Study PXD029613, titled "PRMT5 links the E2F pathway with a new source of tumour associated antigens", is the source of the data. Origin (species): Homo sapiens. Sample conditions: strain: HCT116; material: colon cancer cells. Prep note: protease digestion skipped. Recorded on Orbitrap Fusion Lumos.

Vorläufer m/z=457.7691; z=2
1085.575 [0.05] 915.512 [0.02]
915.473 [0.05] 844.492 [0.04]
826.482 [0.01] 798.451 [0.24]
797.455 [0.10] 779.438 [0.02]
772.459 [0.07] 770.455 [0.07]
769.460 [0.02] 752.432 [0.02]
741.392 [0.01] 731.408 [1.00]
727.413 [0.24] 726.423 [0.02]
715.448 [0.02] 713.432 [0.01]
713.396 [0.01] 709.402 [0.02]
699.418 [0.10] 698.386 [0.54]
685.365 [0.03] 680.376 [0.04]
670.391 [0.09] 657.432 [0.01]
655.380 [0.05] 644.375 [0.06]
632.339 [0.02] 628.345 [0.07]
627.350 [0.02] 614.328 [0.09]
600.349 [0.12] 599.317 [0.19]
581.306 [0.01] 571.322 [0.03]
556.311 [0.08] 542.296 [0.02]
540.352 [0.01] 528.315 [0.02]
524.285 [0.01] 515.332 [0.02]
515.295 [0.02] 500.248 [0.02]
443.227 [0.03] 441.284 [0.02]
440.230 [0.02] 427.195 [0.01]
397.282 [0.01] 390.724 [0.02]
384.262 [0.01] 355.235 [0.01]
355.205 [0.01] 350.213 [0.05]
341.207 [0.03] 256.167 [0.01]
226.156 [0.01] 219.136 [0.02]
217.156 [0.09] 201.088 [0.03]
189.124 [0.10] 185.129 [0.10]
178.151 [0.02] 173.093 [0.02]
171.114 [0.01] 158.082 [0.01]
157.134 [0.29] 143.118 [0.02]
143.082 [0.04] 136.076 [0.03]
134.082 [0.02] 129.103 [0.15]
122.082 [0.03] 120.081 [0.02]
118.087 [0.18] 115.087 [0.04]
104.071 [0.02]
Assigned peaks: 118.087 y1+ +V, 217.156 y2+ +V, 657.432 y7+, 772.459 y8+ +D, 143.082 b2+ +AA, 443.227 b5+ +DGK, 500.248 b6+ +G, 599.317 b7+ +V, 698.386 b8+ +V, 797.455 b9+ +V, 397.282 y4-H2O+, 581.306 b7-H2O+, 680.376 b8-H2O+, 779.438 b9-H2O+, 115.087 a2+, 571.322 a7+, 670.391 a8+, 769.460 a9+, 256.167 int. GVV, 355.235 int. GVVV, 384.262 int. KGVV
Top hit: AADGKGVVVV (prob. 0.99)
Theoretical neutral mass: 913.5233 Da | Backbone bonds with an ion: 7 of 9 | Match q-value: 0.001 | Protein match: Large ribosomal subunit protein eL28 (RPL28, P46779) | Position in protein: 54-63 | Organism: Homo sapiens | Order taken from the database: G4-K5
Probable co-eluting peptide: ALSERAVAV, charge 2, m/z 458.27; its peaks: 185.129 b2+, 189.124 y2+, 515.332 y5+, 628.345 b6+, 644.375 y6+, 727.413 b7+, 731.408 y7+, 798.451 b8+, 844.492 y8+